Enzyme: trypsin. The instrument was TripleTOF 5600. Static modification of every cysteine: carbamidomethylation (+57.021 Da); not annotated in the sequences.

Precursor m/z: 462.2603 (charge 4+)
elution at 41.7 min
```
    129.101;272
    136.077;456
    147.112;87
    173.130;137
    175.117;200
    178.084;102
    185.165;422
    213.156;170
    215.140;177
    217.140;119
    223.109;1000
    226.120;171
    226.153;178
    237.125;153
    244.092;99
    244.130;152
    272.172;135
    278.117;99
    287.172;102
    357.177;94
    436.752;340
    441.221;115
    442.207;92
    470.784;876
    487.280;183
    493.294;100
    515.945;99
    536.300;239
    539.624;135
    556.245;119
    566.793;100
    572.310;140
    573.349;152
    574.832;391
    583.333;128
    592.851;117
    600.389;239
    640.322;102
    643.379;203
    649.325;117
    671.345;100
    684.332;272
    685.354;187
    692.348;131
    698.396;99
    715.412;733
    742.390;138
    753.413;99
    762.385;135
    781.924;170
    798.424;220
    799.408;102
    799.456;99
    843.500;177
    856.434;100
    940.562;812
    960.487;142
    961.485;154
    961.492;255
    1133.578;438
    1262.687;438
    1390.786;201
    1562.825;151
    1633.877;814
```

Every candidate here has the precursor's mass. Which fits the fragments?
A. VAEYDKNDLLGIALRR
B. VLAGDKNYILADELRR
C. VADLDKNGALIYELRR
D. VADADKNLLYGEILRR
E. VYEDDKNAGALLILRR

B

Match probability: 99%
Interpreted peaks:
y(1) 175.117
y(4) 573.349
y(4)++ 287.172
y(7)++ 436.752
y(8)++ 493.294
y(9)++ 574.832
y(10) 1262.687
y(11) 1390.786
y(12)++ 753.413
y(13) 1562.825
y(13)++ 781.924
y(14) 1633.877
b(2) 213.156
b(7) 698.396
y(5)-NH3 671.345
y(6)-NH3 742.390
a(2) 185.165
internal-AGD 244.092
internal-LAGD 357.177
imm. Y 136.077